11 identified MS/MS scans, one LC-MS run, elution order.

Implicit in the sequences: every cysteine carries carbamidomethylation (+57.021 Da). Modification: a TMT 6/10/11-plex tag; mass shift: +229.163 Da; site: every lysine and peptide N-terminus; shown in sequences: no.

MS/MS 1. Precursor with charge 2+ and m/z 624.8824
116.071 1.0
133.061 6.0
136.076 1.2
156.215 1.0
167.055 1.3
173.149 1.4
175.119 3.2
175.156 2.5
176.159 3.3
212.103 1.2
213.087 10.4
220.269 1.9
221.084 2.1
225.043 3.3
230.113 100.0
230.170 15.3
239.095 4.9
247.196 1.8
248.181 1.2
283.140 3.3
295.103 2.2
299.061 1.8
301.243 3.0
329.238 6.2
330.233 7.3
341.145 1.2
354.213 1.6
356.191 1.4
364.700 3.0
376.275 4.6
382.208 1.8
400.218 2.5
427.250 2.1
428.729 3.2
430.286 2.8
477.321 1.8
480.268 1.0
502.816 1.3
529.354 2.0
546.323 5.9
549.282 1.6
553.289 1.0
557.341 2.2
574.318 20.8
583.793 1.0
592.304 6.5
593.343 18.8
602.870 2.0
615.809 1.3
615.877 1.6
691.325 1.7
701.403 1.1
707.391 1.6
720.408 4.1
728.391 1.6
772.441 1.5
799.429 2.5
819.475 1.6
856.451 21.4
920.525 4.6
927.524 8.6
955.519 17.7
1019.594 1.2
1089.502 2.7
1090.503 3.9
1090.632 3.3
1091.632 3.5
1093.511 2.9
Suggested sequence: VTVGGETK
Conf.: very likely
Next best: n/a
Error: +0.9 ppm
Ions assigned: 230.17 [whole tag], 301.24 [a1], 329.24 [b1], 376.28 [y1], 430.29 [b2], 477.32 [y2], 529.35 [b3], 615.88 [p-H2O 2+], 720.41 [y5], 772.44 [b6], 819.48 [y6], 920.53 [y7]

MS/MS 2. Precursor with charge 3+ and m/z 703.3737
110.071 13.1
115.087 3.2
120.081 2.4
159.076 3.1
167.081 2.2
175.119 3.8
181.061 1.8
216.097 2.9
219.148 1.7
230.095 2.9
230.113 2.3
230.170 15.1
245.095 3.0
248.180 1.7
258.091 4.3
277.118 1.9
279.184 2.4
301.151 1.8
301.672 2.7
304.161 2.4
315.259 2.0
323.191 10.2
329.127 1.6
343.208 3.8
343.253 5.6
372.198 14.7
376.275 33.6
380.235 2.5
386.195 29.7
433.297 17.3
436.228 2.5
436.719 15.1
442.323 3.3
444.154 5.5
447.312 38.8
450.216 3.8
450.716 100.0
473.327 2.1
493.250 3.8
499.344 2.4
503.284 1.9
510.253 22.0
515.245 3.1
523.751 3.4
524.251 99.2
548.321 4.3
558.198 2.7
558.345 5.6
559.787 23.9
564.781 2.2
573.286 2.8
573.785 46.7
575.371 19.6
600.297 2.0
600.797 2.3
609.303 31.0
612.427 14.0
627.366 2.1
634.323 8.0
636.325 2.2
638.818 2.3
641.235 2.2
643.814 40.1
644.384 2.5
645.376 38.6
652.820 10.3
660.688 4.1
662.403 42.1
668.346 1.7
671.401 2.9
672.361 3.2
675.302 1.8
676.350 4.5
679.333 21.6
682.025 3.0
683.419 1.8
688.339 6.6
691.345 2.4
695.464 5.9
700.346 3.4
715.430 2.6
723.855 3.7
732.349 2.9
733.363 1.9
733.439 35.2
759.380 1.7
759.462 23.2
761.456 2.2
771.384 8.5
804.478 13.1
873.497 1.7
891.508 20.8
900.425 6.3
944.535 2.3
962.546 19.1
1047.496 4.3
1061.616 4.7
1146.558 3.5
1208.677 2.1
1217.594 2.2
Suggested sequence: ICMHEFVASAASQAK
Conf.: near certain
Next best: n/a
Error: +1.5 ppm
Ions assigned: 110.07 [immonium H], 120.08 [immonium F], 159.08 [AS internal], 216.10 [SQ internal], 230.11 [ASA internal], 230.17 [whole tag], 277.12 [EF internal], 301.15 [ASAA internal], 315.26 [a1], 323.19 [y4-NH3 2+], 343.25 [b1], 376.28 [y1], 386.20 [b4 2+], 447.31 [y2], 450.72 [b5 2+], 503.28 [b2], 515.25 [b6-H2O 2+], 524.25 [b6 2+], 558.35 [y3-NH3], 564.78 [b7-H2O 2+], 573.79 [b7 2+], 575.37 [y3], 600.30 [b8-H2O 2+], 600.80 [b8-H2O 2+ isotope], 609.30 [b8 2+], 634.32 [b3], 643.81 [b9-H2O 2+], 645.38 [y4-NH3], 652.82 [b9 2+], 662.40 [y4], 679.33 [b10-H2O 2+], 688.34 [b10 2+], 715.43 [y5-H2O], 723.86 [b11 2+], 733.44 [y5], 771.38 [b4], 804.48 [y6], 873.50 [y7-H2O], 891.51 [y7], 900.43 [b5], 944.54 [y8-H2O], 962.55 [y8], 1047.50 [b6], 1061.62 [y9], 1146.56 [b7], 1208.68 [y10], 1217.59 [b8]
Looks chimeric with: IVGLM[Oxidation]PCADNM[Oxidation]PDGK (3+, m/z 703.36): 433.30 [y2], 442.32 [b2], 499.34 [b3], 548.32 [y3], 612.43 [b4], 759.46 [b5]

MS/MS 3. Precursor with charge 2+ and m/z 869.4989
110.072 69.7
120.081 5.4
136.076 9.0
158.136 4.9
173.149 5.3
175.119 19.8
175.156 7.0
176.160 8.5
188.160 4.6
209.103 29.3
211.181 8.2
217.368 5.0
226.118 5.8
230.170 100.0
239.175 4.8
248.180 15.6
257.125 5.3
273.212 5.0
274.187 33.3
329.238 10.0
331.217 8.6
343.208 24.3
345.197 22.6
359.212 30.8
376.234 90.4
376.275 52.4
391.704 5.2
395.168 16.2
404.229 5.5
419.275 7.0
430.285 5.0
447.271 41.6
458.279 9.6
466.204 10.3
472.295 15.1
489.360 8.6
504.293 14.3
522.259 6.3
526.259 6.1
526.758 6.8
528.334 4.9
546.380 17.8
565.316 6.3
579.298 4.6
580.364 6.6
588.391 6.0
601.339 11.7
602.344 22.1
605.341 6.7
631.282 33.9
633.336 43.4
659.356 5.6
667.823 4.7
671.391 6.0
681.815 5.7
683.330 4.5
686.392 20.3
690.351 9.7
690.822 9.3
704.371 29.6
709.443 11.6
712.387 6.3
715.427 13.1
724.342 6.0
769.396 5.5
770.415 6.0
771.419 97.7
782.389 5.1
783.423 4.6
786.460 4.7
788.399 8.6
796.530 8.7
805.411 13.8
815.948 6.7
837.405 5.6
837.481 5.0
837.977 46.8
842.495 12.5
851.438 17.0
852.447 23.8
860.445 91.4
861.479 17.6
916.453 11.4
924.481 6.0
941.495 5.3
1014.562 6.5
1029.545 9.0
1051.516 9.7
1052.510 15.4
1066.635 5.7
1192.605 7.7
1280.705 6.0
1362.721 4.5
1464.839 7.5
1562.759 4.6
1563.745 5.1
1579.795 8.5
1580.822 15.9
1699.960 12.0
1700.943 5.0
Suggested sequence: DLSNEQLYGLK
Conf.: very likely
Next best: n/a
Error: +6.8 ppm
Ions assigned: 136.08 [immonium Y], 230.17 [whole tag], 345.20 [b1], 376.28 [y1], 430.29 [a2], 458.28 [b2], 489.36 [y2], 546.38 [y3], 659.36 [b4], 709.44 [y4], 788.40 [b5], 916.45 [b6], 1029.55 [b7], 1192.61 [b8], 1280.71 [y9], 1362.72 [b10]

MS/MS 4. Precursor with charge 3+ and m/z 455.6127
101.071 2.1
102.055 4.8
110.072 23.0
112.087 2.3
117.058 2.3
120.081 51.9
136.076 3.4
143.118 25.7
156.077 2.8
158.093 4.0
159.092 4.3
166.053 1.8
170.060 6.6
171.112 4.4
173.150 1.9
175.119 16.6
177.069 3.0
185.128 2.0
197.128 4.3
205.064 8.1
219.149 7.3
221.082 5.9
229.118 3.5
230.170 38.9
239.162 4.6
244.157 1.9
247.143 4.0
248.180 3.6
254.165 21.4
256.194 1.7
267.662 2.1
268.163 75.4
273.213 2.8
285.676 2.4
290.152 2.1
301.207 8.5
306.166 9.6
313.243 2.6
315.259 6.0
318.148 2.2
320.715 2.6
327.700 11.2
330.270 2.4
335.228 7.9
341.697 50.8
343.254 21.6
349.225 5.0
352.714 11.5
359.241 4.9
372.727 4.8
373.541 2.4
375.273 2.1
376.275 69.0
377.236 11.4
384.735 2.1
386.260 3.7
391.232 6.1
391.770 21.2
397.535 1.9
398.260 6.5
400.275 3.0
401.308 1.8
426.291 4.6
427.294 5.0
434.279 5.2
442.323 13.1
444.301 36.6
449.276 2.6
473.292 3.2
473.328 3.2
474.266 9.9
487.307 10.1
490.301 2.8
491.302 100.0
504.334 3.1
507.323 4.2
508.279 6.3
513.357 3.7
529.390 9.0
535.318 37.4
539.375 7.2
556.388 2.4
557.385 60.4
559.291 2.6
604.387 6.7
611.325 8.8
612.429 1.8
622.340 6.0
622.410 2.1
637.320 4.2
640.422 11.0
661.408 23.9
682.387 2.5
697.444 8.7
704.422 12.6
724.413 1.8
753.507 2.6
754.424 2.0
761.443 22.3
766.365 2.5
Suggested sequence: LTIM[Oxidation]GIDK
Conf.: near certain
Next best: n/a
Error: +0.9 ppm
Ions assigned: 230.17 [whole tag], 315.26 [a1], 318.15 [IM[Oxidation]G internal], 343.25 [b1], 376.28 [y1], 426.29 [b2-H2O], 434.28 [p-CH4SO 3+], 444.30 [b2], 473.29 [y2-H2O], 491.30 [y2], 529.39 [a3], 539.38 [b3-H2O], 557.39 [b3], 604.39 [y3], 640.42 [b4-CH4SO], 661.41 [y4], 697.44 [b5-CH4SO], 704.42 [b4], 761.44 [b5]

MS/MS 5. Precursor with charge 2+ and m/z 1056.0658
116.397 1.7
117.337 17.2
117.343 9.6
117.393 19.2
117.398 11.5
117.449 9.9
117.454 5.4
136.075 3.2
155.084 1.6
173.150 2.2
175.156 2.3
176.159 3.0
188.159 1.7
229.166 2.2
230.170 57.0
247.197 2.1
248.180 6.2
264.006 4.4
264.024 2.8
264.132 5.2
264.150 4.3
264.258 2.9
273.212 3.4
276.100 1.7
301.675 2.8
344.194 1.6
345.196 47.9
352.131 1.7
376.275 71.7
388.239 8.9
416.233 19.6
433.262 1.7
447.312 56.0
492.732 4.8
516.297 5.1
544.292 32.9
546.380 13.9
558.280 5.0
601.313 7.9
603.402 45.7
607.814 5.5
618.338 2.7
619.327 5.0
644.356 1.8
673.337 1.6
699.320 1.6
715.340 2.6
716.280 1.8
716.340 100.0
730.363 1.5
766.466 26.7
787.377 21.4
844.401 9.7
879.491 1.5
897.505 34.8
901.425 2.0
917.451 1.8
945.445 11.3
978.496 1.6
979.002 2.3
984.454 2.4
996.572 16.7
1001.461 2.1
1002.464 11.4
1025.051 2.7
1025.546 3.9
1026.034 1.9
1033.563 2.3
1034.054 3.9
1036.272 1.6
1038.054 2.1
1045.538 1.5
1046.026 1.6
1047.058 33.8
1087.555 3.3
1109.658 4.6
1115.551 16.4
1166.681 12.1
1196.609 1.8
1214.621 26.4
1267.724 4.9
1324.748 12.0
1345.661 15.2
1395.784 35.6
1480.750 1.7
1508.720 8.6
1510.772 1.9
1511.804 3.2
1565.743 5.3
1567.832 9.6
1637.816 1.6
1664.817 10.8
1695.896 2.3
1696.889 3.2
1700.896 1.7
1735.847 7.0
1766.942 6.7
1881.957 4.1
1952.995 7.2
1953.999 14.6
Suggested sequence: DAQGDAGTGLVMYGVAK
Conf.: near certain
Next best: n/a
Error: +1.7 ppm
Ions assigned: 136.08 [immonium Y], 230.17 [whole tag], 345.20 [b1], 352.13 [MYG internal], 376.28 [y1], 388.24 [a2], 416.23 [b2], 447.31 [y2], 516.30 [a3], 544.29 [b3], 546.38 [y3], 601.31 [b4], 603.40 [y4], 699.32 [b5-NH3], 716.34 [b5], 766.47 [y5], 787.38 [b6], 844.40 [b7], 897.51 [y6], 917.45 [a8], 945.45 [b8], 984.45 [b9-H2O], 996.57 [y7], 1002.46 [b9], 1047.06 [p-H2O 2+], 1087.56 [a10], 1109.66 [y8], 1115.55 [b10], 1166.68 [y9], 1196.61 [b11-H2O], 1214.62 [b11], 1267.72 [y10], 1324.75 [y11], 1345.66 [b12], 1395.78 [y12], 1508.72 [b13], 1565.74 [b14], 1567.83 [y14], 1664.82 [b15], 1695.90 [y15], 1696.89 [y15 isotope], 1735.85 [b16], 1766.94 [y16]

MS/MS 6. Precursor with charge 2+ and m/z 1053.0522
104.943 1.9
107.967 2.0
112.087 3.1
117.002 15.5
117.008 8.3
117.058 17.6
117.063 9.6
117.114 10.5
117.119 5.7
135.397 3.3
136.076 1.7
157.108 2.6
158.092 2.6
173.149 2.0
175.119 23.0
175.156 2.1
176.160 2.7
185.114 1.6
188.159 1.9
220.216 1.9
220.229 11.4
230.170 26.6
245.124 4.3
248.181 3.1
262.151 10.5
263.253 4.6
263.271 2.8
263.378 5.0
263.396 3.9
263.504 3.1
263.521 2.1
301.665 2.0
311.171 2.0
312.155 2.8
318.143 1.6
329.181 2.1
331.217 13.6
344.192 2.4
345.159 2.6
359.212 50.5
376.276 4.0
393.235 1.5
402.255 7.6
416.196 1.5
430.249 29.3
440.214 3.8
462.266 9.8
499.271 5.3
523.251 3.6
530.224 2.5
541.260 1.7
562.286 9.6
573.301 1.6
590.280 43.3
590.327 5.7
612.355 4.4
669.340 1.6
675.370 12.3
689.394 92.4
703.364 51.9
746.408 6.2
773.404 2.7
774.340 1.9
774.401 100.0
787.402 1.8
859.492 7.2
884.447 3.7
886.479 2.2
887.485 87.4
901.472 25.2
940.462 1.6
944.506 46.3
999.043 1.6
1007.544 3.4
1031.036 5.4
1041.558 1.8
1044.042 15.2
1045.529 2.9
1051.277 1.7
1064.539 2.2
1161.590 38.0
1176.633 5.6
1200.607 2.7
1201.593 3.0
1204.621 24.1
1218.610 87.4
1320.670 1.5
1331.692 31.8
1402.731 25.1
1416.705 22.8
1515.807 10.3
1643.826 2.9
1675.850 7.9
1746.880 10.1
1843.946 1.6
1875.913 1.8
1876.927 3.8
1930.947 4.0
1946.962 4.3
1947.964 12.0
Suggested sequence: EACLALGPYPDVQTVSR
Conf.: near certain
Next best: n/a
Error: +3.5 ppm
Ions assigned: 112.09 [immonium R-NH3], 136.08 [immonium Y], 157.11 [y1-H2O], 158.09 [y1-NH3], 175.12 [y1], 230.17 [whole tag], 245.12 [y2-NH3], 262.15 [y2], 311.17 [VQT-H2O internal], 312.16 [PDV internal], 318.14 [GPY internal], 329.18 [VQT internal], 331.22 [a1], 344.19 [y3-NH3], 345.16 [ACL internal], 359.21 [b1], 402.26 [a2], 416.20 [ACLA internal], 430.25 [b2], 440.21 [PDVQ internal], 462.27 [y4], 541.26 [PDVQT internal], 562.29 [a3], 573.30 [y5-NH3], 590.28 [b3], 590.33 [y5], 675.37 [a4], 689.39 [y6], 703.36 [b4], 746.41 [a5], 774.40 [b5], 859.49 [a6], 884.45 [y8-NH3], 887.49 [b6], 901.47 [y8], 944.51 [b7], 1041.56 [b8], 1044.04 [p-H2O 2+], 1064.54 [y9], 1161.59 [y10], 1176.63 [a9], 1200.61 [y11-H2O], 1201.59 [y11-NH3], 1204.62 [b9], 1218.61 [y11], 1331.69 [y12], 1402.73 [y13], 1416.71 [b11], 1515.81 [y14], 1643.83 [b13], 1675.85 [y15], 1746.88 [y16], 1843.95 [b15]

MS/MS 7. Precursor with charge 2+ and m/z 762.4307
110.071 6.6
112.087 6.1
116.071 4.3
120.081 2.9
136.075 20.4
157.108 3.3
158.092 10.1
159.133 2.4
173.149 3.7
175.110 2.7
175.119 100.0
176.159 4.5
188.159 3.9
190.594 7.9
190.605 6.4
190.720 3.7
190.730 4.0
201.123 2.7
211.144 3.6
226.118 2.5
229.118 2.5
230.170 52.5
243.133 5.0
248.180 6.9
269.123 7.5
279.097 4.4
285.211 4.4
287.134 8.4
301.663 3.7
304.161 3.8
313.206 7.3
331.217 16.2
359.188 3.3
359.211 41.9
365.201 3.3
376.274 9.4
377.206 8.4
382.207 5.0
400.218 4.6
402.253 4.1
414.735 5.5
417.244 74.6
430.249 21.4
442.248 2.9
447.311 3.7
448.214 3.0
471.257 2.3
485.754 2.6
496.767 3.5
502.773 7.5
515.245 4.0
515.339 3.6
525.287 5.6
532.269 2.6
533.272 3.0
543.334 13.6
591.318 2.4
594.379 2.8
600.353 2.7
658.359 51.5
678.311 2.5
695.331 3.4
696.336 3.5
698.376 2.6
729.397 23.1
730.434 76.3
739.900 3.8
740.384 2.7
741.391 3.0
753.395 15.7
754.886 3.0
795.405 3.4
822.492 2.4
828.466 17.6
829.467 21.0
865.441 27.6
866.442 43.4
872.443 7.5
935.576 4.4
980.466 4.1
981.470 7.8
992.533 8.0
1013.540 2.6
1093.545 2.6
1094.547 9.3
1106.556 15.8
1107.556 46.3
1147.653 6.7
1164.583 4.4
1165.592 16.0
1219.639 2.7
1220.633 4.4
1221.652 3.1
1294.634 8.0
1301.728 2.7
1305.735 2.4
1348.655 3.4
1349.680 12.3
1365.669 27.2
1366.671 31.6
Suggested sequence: M[Oxidation]PDLVEFAK
Conf.: very likely
Next best: n/a
Error: -0.2 ppm
Ions assigned: 120.08 [immonium F], 230.17 [whole tag], 376.27 [y1], 377.21 [b1], 447.31 [y2], 525.29 [b3-CH4SO], 594.38 [y3], 730.43 [p-CH4SO 2+], 822.49 [y5], 935.58 [y6], 1147.65 [y8]
Looks chimeric with: EALDAVYDLER (2+, m/z 761.90): 175.12 [y1], 304.16 [y2], 417.24 [y3], 430.25 [b2], 532.27 [y4], 543.33 [b3], 658.36 [b4], 695.33 [y5], 729.40 [b5], 828.47 [b6], 865.44 [y7], 980.47 [y8], 1093.55 [y9], 1106.56 [b8], 1164.58 [y10], 1219.64 [b9]

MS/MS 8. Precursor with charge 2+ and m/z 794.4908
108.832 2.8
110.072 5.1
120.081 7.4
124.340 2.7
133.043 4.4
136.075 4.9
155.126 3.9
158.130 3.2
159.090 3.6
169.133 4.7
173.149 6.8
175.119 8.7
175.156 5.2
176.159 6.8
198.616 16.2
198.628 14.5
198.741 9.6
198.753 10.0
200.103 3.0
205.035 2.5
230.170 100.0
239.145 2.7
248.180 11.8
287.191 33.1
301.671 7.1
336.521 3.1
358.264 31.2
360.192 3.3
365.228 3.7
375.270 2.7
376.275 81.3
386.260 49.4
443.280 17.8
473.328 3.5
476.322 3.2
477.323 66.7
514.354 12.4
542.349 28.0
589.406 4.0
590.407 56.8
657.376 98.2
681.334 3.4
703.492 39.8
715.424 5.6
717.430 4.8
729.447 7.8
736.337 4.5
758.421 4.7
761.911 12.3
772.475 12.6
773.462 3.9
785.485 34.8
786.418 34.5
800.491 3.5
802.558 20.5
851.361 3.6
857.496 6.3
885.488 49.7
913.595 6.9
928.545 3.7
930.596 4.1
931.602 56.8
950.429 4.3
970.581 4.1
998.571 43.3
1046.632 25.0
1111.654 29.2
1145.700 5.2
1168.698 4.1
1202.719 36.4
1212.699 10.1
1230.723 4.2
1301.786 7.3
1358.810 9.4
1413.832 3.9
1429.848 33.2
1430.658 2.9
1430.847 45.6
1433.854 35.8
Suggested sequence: GVGVDEVILTK
Conf.: near certain
Next best: n/a
Error: +1.3 ppm
Ions assigned: 230.17 [whole tag], 287.19 [b1], 358.26 [a2], 376.28 [y1], 386.26 [b2], 443.28 [b3], 477.32 [y2], 514.35 [a4], 542.35 [b4], 590.41 [y3], 657.38 [b5], 703.49 [y4], 758.42 [a6], 785.49 [p-H2O 2+], 786.42 [b6], 802.56 [y5], 857.50 [a7], 885.49 [b7], 913.60 [y6-H2O], 931.60 [y6], 970.58 [a8], 998.57 [b8], 1046.63 [y7], 1111.65 [b9], 1145.70 [y8], 1202.72 [y9], 1212.70 [b10], 1301.79 [y10]

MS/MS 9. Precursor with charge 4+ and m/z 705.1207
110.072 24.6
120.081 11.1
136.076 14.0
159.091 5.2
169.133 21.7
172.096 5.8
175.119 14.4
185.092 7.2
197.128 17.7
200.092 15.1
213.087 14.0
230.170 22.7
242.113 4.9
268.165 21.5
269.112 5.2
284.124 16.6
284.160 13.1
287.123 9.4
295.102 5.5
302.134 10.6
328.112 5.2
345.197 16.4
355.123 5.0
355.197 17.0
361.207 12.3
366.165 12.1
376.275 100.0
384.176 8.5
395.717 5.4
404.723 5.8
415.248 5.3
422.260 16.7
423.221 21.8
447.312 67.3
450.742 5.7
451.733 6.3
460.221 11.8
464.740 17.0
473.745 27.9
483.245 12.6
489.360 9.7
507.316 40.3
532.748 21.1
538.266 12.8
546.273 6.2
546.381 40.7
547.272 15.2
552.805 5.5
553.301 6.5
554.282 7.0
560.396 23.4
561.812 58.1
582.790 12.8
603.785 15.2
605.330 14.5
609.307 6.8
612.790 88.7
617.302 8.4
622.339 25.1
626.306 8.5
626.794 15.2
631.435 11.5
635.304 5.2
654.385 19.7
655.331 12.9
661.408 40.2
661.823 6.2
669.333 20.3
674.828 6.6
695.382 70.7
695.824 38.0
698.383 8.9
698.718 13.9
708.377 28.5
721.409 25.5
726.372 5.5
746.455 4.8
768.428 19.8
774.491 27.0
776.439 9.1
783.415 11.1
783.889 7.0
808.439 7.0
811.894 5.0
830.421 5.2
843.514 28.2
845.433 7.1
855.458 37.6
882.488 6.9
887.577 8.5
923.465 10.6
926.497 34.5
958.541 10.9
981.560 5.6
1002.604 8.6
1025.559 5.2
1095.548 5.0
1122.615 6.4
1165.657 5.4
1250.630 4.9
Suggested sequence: GATYVSDSTASAYGISVDPDALAK
Conf.: very likely
Next best: n/a
Error: +1.8 ppm
Ions assigned: 136.08 [immonium Y], 230.17 [whole tag], 284.12 [PDA internal], 302.13 [VSD internal], 328.11 [DPD internal], 376.28 [y1], 422.26 [y6 2+], 447.31 [y2], 560.40 [y3], 622.34 [b4], 631.44 [y4], 721.41 [b5], 746.46 [y5], 808.44 [b6], 843.51 [y6], 923.47 [b7], 958.54 [y7]

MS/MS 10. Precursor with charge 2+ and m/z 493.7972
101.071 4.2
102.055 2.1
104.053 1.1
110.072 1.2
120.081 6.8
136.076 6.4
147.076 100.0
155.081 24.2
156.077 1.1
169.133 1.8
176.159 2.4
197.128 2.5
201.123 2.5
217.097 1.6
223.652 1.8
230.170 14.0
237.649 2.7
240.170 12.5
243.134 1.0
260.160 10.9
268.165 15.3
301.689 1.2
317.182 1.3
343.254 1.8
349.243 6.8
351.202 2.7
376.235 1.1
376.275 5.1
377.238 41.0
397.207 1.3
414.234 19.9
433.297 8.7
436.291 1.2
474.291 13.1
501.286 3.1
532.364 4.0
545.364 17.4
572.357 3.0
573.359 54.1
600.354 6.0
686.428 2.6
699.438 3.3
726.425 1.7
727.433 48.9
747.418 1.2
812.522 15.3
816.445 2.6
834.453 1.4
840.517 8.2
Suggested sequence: FPVPGIQ
Conf.: near certain
Next best: n/a
Error: -0.1 ppm
Ions assigned: 101.07 [immonium Q], 120.08 [immonium F], 147.08 [y1], 155.08 [PG internal], 169.13 [PV-CO internal], 197.13 [PV internal], 230.17 [whole tag], 243.13 [y2-NH3], 260.16 [y2], 268.17 [PGI internal], 317.18 [y3], 349.24 [a1], 351.20 [PVPG internal], 377.24 [b1], 397.21 [y4-NH3], 414.23 [y4], 474.29 [b2], 545.36 [a3], 573.36 [b3], 699.44 [a5], 727.43 [b5], 812.52 [a6], 840.52 [b6]

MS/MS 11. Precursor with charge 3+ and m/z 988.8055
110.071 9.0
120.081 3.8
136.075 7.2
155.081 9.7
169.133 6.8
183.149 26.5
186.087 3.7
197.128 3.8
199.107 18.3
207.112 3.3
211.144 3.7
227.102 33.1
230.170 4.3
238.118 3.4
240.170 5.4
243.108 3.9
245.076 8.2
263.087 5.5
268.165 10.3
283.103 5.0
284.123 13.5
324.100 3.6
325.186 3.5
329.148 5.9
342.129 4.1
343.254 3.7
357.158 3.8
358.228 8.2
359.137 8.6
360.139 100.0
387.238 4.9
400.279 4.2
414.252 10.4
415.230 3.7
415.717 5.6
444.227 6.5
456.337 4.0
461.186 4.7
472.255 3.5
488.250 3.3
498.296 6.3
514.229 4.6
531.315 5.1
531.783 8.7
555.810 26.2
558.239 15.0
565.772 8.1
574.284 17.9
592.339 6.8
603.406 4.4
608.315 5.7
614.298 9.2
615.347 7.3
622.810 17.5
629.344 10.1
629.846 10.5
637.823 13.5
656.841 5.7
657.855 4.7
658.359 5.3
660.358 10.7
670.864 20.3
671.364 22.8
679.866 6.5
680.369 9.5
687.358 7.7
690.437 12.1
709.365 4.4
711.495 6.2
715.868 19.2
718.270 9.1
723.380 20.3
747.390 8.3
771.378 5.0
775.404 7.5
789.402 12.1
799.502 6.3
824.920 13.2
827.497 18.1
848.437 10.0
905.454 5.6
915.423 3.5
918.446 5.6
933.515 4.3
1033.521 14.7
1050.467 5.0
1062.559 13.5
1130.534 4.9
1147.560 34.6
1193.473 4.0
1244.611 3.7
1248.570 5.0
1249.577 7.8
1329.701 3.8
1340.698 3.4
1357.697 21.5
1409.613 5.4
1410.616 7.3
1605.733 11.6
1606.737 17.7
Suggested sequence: AVMESTGQNPIPGIFGPGTYCPTPED
Conf.: near certain
Next best: n/a
Error: +2.1 ppm
Ions assigned: 120.08 [immonium F], 136.08 [immonium Y], 230.17 [whole tag], 245.08 [y2-H2O], 263.09 [y2], 268.17 [IPG internal], 325.19 [NPI internal], 342.13 [y3-H2O], 359.14 [CPT internal], 360.14 [y3], 400.28 [b2], 415.23 [PGIF internal], 461.19 [y4], 472.26 [PGIFG internal], 531.32 [b3], 558.24 [y5], 660.36 [b4], 718.27 [y6], 747.39 [b5], 848.44 [b6], 905.45 [b7], 1033.52 [b8], 1130.53 [b9-NH3], 1147.56 [b9], 1193.47 [y11], 1244.61 [b10], 1329.70 [a11], 1357.70 [b11]

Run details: Sample species: Oceanidesulfovibrio marinus. The sample: run type: fraction series; strain: CS1; material: cells. Enzymatic digestion was performed using trypsin. Measured on Q Exactive Plus (HCD).